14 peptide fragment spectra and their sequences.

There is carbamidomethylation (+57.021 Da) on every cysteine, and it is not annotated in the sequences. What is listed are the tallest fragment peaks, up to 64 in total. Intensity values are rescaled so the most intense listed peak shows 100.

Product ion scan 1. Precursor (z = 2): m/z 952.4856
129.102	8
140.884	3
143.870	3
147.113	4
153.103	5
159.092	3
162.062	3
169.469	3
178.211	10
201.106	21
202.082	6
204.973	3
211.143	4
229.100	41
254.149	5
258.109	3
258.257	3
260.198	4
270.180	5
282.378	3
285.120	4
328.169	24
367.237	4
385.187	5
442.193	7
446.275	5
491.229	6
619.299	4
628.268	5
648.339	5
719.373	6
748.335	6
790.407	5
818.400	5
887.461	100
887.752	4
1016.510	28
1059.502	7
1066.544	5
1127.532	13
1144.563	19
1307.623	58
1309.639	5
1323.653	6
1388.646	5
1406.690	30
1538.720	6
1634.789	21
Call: GVLPMVYQEPAASDWLK
Certainty: 99%
Modified residues: none
Chemical formula: C88H134N20O25S
Theoretical neutral mass: 1902.9550 Da
Matched intensity: 81%
Marked peaks: a2 at 129.102; y1 at 147.113; imm(W) at 159.092; internal-PM-28 at 201.106; internal-LP at 211.143; internal-PM at 229.100; internal-QE at 258.109; y2 at 260.198; b3 at 270.180; internal-PMV at 328.169; b4 at 367.237; internal-PAASD at 442.193; y3 at 446.275; internal-PMVY at 491.229; internal-PAASDW at 628.268; y5 at 648.339; y6 at 719.373; internal-PMVYQE at 748.335; y7 at 790.407; y8 at 887.461; y9 at 1016.510; y10-17 at 1127.532; y10 at 1144.563; y11 at 1307.623; y12 at 1406.690; y14 at 1634.789

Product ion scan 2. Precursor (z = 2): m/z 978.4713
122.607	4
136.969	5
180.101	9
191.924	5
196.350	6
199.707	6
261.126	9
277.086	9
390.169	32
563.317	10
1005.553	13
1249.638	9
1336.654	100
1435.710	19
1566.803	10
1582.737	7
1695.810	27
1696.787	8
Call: LM(+15.99)EMVSEDTELVSTLSR
Certainty: 90%
Modified residues: oxidation on M2
Chemical formula: C80H138N20O32S2
Theoretical neutral mass: 1954.9227 Da
Matched intensity: 79%
Marked peaks: b2 at 261.126; internal-M(+15.99)E at 277.086; b3 at 390.169; y5 at 563.317; y9 at 1005.553; y11 at 1249.638; y12 at 1336.654; y13 at 1435.710; y15 at 1695.810

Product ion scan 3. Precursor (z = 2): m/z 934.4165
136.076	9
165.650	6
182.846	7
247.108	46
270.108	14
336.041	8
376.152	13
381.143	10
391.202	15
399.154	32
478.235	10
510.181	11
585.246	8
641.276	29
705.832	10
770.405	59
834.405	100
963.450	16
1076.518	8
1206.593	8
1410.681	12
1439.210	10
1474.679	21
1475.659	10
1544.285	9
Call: YTEPGDELEPTASSPM(+15.99)K
Certainty: 90%
Modified residues: oxidation on M16
Chemical formula: C79H122N18O32S
Theoretical neutral mass: 1866.8193 Da
Matched intensity: 78%
Marked peaks: imm(Y) at 136.076; b2-18 at 247.108; internal-PGD at 270.108; b3-18 at 376.152; y3 at 391.202; internal-EPGD at 399.154; y4 at 478.235; internal-PGDELE at 641.276; y8-64 at 770.405; y8 at 834.405; y9 at 963.450; y14-64 at 1410.681; y14 at 1474.679

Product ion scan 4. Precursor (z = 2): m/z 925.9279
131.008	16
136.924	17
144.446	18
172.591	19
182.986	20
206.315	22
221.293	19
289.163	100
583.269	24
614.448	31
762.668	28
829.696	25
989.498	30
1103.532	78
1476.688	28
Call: INM(+15.99)NCVNSQTGLVDNR
Certainty: 90%
Modified residues: oxidation on M3
Chemical formula: C72H123N25O28S2
Theoretical neutral mass: 1849.8411 Da
Matched intensity: 50%
Marked peaks: y2 at 289.163; y9 at 989.498; y10 at 1103.532; y13 at 1476.688

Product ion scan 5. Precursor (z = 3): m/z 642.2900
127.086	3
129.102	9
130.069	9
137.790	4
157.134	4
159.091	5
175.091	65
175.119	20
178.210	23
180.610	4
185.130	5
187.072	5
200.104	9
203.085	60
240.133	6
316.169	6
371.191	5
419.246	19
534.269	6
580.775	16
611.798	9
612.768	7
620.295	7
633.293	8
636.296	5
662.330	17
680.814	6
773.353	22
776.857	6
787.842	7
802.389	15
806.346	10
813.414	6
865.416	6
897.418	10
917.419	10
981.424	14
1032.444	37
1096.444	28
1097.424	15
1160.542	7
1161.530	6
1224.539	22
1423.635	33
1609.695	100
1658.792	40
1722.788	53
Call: MALGEAQKDDGM(+15.99)QDMLR
Certainty: 99%
Modified residues: oxidation on M12
Chemical formula: C76H129N23O29S3
Theoretical neutral mass: 1923.8489 Da
Matched intensity: 79%
Marked peaks: internal-AL-28 at 157.134; a2 at 175.091; y1 at 175.119; internal-AL at 185.130; internal-GE at 187.072; internal-AQ at 200.104; b2 at 203.085; b3 at 316.169; internal-ALGE at 371.191; y3 at 419.246; y4 at 534.269; y10-64(2+) at 580.775; y10(2+) at 612.768; prec-18(3+) at 636.296; y5 at 662.330; y7-64 at 802.389; y16-64(2+) at 865.416; y16(2+) at 897.418; y8-64 at 917.419; y8 at 981.424; y9-64 at 1032.444; y9 at 1096.444; y10-64 at 1160.542; y10 at 1224.539; y12 at 1423.635; y14 at 1609.695; y15-64 at 1658.792; y15 at 1722.788

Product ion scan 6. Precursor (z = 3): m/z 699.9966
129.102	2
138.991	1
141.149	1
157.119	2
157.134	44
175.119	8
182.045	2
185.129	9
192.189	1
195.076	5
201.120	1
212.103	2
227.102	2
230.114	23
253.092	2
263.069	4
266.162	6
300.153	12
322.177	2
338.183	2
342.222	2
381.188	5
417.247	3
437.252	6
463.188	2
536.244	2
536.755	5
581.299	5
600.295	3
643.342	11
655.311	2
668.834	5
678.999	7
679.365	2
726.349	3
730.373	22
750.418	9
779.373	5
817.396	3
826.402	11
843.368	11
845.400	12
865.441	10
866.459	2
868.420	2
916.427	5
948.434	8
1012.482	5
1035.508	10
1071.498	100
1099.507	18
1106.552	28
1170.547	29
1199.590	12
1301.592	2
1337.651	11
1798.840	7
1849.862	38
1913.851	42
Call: AIDM(+15.99)SIDHKPEDSPELER
Certainty: 99%
Modified residues: oxidation on M4
Chemical formula: C87H140N24O34S
Theoretical neutral mass: 2096.9684 Da
Matched intensity: 63%
Marked peaks: a2 at 157.134; y1 at 175.119; b2 at 185.129; internal-PE at 227.102; internal-DH at 253.092; internal-DM(+15.99) at 263.069; internal-HK at 266.162; b3 at 300.153; y5(2+) at 322.177; internal-DHK at 381.188; y3 at 417.247; internal-IDM(+15.99)S at 463.188; y10(2+) at 600.295; y5 at 643.342; y11(2+) at 668.834; y12(2+) at 726.349; y6 at 730.373; y14-18(2+) at 817.396; y14(2+) at 826.402; y7 at 845.400; y16-18(2+) at 948.434; y9 at 1071.498; y10 at 1199.590; y15 at 1798.840; y16-64 at 1849.862; y16 at 1913.851

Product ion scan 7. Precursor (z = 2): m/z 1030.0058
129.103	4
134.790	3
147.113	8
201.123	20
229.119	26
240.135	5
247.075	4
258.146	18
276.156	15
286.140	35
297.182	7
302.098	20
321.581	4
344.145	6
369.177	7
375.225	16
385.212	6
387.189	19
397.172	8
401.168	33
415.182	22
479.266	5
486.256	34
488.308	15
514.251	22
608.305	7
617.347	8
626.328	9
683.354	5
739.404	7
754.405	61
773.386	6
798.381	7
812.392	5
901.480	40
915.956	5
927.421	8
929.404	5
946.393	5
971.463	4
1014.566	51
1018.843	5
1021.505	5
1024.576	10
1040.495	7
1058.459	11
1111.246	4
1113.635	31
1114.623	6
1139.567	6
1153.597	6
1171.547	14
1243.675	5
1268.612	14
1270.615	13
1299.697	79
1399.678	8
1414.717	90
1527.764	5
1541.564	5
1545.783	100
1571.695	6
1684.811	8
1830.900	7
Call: VEDGLMDGEVLFHELVEK
Certainty: 99%
Modified residues: none
Chemical formula: C91H143N21O31S
Theoretical neutral mass: 2057.9980 Da
Matched intensity: 78%
Marked peaks: y1-18 at 129.103; y1 at 147.113; a2 at 201.123; b2 at 229.119; internal-MD at 247.075; y2-18 at 258.146; y2 at 276.156; internal-DGL at 286.140; internal-EDG at 302.098; b3 at 344.145; y3 at 375.225; b4 at 401.168; internal-EDGL at 415.182; a5 at 486.256; y4 at 488.308; b5 at 514.251; y5 at 617.347; y6 at 754.405; y13(2+) at 773.386; y7 at 901.480; y16(2+) at 915.956; b9 at 946.393; y17-18(2+) at 971.463; y8 at 1014.566; prec-17(2+) at 1021.505; y9 at 1113.635; y11 at 1299.697; y12 at 1414.717; y13-18 at 1527.764; y13 at 1545.783; b14 at 1571.695; b15 at 1684.811; y16 at 1830.900

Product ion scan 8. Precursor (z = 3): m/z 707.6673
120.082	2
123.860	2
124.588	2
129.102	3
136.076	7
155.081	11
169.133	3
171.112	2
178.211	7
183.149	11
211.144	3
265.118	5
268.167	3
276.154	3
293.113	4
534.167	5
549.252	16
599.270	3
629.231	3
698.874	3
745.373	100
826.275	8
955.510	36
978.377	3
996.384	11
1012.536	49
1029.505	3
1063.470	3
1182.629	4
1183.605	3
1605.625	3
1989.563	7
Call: YESSDEDIGIGPLPVGSEEK
Certainty: 90%
Modified residues: none
Chemical formula: C91H141N21O37
Theoretical neutral mass: 2119.9797 Da
Matched intensity: 86%
Marked peaks: y1-18 at 129.102; imm(Y) at 136.076; internal-GP at 155.081; internal-IG at 171.112; internal-PL-28 at 183.149; internal-PL at 211.144; a2 at 265.118; internal-IGP at 268.167; y2 at 276.154; b2 at 293.113; y5 at 549.252; internal-PVGSEE at 599.270; y7 at 745.373; b7 at 826.275; y9 at 955.510; b9-18 at 978.377; b9 at 996.384; y10 at 1012.536; y12 at 1182.629

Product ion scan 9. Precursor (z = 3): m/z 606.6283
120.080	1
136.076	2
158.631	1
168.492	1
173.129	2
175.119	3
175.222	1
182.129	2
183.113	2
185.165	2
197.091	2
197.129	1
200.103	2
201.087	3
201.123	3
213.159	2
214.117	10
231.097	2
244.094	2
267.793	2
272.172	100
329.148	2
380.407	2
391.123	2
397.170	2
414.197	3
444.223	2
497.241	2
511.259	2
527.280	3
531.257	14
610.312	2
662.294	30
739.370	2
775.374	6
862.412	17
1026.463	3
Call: VNEALTEAQSLMSGDPR
Certainty: 99%
Modified residues: none
Chemical formula: C74H124N22O29S
Theoretical neutral mass: 1816.8625 Da
Matched intensity: 90%
Marked peaks: internal-SL-28 at 173.129; y1 at 175.119; internal-SL-18 at 183.113; b2-17 at 197.091; internal-AQ at 200.103; internal-EA at 201.087; internal-SL at 201.123; b2 at 214.117; internal-TE at 231.097; internal-NE at 244.094; y2 at 272.172; internal-EAQ at 329.148; b4-17 at 397.170; b4 at 414.197; y4 at 444.223; b5 at 527.280; y5 at 531.257; b6-18 at 610.312; y6 at 662.294; b7-18 at 739.370; y7 at 775.374; y8 at 862.412; b10-17 at 1026.463

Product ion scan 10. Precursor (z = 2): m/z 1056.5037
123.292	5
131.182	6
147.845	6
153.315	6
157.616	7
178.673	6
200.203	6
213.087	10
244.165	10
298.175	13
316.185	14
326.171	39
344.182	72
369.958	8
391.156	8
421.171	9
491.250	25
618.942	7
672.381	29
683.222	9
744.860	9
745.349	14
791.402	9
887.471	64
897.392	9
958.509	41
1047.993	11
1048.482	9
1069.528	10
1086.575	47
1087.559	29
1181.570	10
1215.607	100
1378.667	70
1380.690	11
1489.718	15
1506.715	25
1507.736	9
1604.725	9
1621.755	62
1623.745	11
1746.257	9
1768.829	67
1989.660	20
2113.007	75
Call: (+42.01)-TSIFDQYEQASQGSQRPK
Certainty: 99%
Modified residues: acetylation on the N-terminus
Chemical formula: C90H138N26O33
Theoretical neutral mass: 2110.9920 Da
Matched intensity: 73%
Marked peaks: b2-18 at 213.087; y2 at 244.165; a3 at 316.185; b3-18 at 326.171; b3 at 344.182; internal-QYE at 421.171; b4 at 491.250; y6 at 672.381; y13-18(2+) at 744.860; y13-17(2+) at 745.349; y8 at 887.471; b7 at 897.392; y9 at 958.509; prec-17(2+) at 1047.993; y10-17 at 1069.528; y10 at 1086.575; y11 at 1215.607; y12 at 1378.667; y13-17 at 1489.718; y13 at 1506.715; y14-17 at 1604.725; y14 at 1621.755; y15 at 1768.829

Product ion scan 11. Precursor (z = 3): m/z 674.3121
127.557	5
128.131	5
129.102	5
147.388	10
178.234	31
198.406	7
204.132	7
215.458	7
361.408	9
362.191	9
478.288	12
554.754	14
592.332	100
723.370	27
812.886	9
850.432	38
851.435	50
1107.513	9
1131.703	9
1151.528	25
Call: RHLANMM(+15.99)GEDPETFTQK
Certainty: 90%
Modified residues: oxidation on M7
Chemical formula: C84H133N25O29S2
Theoretical neutral mass: 2019.9142 Da
Matched intensity: 58%
Marked peaks: y1-18 at 129.102; b3(2+) at 204.132; b6(2+) at 362.191; b4 at 478.288; b5 at 592.332; b6 at 723.370; y7 at 850.432; y10 at 1151.528

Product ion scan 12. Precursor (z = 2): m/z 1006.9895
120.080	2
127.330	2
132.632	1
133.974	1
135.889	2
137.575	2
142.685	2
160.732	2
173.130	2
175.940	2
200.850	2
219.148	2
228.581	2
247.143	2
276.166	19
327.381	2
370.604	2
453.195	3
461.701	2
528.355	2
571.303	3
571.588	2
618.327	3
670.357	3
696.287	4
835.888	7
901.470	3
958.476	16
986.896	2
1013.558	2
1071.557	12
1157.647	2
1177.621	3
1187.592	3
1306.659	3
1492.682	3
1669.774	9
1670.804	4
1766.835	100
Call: VFPPEEQDLGPWQVDTR
Certainty: 90%
Modified residues: none
Chemical formula: C91H133N23O29
Theoretical neutral mass: 2011.9640 Da
Matched intensity: 72%
Marked peaks: imm(F) at 120.080; a2 at 219.148; b2 at 247.143; y2 at 276.166; internal-PPEE at 453.195; y5 at 618.327; internal-PPEEQD at 696.287; y8 at 958.476; y9 at 1071.557; y14 at 1669.774; y15 at 1766.835

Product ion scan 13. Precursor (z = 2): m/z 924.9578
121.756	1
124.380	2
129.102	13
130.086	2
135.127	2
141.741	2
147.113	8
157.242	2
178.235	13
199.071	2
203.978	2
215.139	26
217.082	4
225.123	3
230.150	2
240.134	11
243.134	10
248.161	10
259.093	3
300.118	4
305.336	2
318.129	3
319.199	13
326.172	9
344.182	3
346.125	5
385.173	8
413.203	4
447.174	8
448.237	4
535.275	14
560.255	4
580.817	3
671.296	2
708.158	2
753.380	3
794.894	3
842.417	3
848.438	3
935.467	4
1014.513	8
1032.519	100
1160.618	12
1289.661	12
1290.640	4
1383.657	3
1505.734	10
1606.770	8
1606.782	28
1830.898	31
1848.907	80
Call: EITSEEKPSEALSEATK
Certainty: 99%
Modified residues: none
Chemical formula: C77H129N19O33
Theoretical neutral mass: 1847.9000 Da
Matched intensity: 84%
Marked peaks: y1-18 at 129.102; y1-17 at 130.086; y1 at 147.113; internal-SE-18 at 199.071; a2 at 215.139; internal-SE at 217.082; b2-18 at 225.123; y2-18 at 230.150; b2 at 243.134; y2 at 248.161; internal-EE at 259.093; internal-TSE-18 at 300.118; internal-TSE at 318.129; y3 at 319.199; b3-18 at 326.172; b3 at 344.182; internal-SEE at 346.125; internal-PSEA at 385.173; b4-18 at 413.203; internal-TSEE at 447.174; y4 at 448.237; y5 at 535.275; b5 at 560.255; y11(2+) at 580.817; b6-18 at 671.296; y14(2+) at 753.380; y15-18(2+) at 794.894; y8 at 848.438; y9 at 935.467; y10-18 at 1014.513; y10 at 1032.519; y11 at 1160.618; y12 at 1289.661; b13-18 at 1383.657; y14 at 1505.734; y15 at 1606.782; prec at 1848.907

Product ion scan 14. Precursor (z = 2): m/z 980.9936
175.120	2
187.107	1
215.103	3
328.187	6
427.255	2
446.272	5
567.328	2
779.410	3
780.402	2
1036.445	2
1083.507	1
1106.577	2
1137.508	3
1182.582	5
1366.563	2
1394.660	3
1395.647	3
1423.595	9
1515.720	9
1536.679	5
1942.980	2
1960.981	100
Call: (-17.03)-QLVSRPDVVEMYDVTAR
Certainty: 90%
Modified residues: cyclisation to pyroglutamate on the N-terminus
Chemical formula: C85H137N23O28S
Theoretical neutral mass: 1959.9724 Da
Matched intensity: 77%
Marked peaks: y1 at 175.120; y4 at 446.272; b5 at 567.328; b7 at 779.410; y9 at 1083.507; b10 at 1106.577; y10 at 1182.582; y12 at 1394.660; b13 at 1515.720; prec at 1960.981

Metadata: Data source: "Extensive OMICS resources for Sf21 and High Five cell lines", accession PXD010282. The study covers Spodoptera frugiperda and Trichoplusia ni. Protease for the digest: trypsin. The software merged each recognised isotope cluster into one peak at charge 1.